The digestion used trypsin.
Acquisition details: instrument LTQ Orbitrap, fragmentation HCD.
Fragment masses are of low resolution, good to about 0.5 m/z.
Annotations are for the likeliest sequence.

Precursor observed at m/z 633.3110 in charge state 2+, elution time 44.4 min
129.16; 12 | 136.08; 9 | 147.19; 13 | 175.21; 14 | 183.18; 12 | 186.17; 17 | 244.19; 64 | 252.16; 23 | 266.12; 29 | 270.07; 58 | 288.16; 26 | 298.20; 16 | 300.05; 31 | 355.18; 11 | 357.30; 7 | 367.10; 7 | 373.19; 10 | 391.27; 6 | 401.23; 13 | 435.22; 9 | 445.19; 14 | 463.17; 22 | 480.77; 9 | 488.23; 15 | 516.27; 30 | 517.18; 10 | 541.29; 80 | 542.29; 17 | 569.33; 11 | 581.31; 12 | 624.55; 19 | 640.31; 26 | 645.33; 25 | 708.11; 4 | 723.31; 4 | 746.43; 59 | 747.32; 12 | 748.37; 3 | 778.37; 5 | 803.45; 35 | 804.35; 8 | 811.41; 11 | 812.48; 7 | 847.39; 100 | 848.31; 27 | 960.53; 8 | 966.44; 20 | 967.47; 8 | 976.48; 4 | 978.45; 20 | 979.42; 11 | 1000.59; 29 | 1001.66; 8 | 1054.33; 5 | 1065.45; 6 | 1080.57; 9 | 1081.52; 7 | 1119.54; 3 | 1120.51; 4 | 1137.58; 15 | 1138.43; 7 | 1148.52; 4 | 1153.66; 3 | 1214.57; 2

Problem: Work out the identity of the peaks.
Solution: y1 +K at 147.19 | y2 +P at 244.19 | y3 +E at 373.19 | y5 +PA at 541.29 | y6 +V at 640.31 | y7 +Y at 803.45 | y8 +Y at 966.44 | y9 +N at 1080.57 | y10 +G at 1137.58 | y10 2+ at 569.33 | b2 +[Carbamidomethyl]-AG at 186.17 | b3 +N at 300.05 | b4 +Y at 463.17 | y3-H2O at 355.18 | y10-NH3 at 1120.51 | b4-H2O at 445.19 | a4 at 435.22 | b1 or y1-H2O at 129.16 | prec-H2O 2+ at 624.55 | imm(Y) at 136.08 | y5 13C at 542.29 | y8 13C at 967.47 | y9 13C at 1081.52 | y10 13C at 1138.43

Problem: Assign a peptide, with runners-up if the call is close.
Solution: [Carbamidomethyl]-AGNYYVPAEPK (0.85); else other (0.15)

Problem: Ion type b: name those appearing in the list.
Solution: b2, b3 and b4.

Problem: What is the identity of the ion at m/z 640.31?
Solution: m/z 640.31 is labelled y6, which refers to the last 6 residues (VPAEPK), charge 1+.

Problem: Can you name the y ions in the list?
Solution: y1, y2, y3, y5, y6, y7, y8, y9 and y10.

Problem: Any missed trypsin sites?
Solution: None present.